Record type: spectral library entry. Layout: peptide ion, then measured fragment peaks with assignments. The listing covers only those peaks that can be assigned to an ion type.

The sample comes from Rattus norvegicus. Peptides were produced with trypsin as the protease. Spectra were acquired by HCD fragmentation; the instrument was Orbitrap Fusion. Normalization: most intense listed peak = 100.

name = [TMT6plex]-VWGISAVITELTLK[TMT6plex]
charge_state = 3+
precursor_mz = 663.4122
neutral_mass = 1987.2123
#Product m/z	Height [%]	assignment
230.170	86	whole tag
329.239	15	b1
376.277	100	y1
489.361	40	y2
572.340	15	b3
590.408	31	y3
685.425	21	b4
703.493	14	y4
754.447	20	b5-H2O
772.458	22	b5
843.494	46	b6
942.562	38	b7
Posterior probability: 99%